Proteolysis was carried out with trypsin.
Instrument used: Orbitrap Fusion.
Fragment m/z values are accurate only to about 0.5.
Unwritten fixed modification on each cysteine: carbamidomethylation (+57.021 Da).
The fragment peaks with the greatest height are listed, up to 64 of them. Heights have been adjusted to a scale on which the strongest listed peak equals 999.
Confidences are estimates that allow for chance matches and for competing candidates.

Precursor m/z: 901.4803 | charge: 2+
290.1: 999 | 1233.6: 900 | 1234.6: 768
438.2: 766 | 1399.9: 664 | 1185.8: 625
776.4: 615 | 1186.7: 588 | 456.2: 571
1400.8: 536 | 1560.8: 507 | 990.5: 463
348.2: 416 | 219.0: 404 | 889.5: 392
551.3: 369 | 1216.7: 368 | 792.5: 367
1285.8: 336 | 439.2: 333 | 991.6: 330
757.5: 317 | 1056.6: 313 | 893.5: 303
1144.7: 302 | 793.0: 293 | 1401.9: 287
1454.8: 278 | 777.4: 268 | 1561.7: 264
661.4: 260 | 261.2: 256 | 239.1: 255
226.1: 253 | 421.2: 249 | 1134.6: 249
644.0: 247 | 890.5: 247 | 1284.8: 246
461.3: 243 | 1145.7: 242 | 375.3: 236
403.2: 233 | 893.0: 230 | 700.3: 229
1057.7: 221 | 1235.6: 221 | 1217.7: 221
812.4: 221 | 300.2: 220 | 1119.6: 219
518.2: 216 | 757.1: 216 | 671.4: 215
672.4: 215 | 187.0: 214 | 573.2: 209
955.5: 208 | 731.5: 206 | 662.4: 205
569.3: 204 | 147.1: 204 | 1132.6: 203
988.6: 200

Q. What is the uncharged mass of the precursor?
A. First m/z − 1.00728, then × 2: 1800.946 Da.

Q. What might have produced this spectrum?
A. SMAIDVETQRPILSNK (confidence 99%)

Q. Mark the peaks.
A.
- 147.1: y_1
- 261.2: y_2
- 348.2: y_3
- 461.3: y_4
- 671.4: y_6
- 955.5: y_8
- 1056.6: y_9
- 1185.8: y_10
- 1284.8: y_11
- 1399.9: y_12
- 700.3: y_12++
- 757.1: y_13++
- 792.5: y_14++
- 219.0: b_2
- 290.1: b_3
- 403.2: b_4
- 518.2: b_5
- 1454.8: b_13
- 375.3: a_4
- 1057.7: y_9 M+1
- 1186.7: y_10 M+1
- 1400.8: y_12 M+1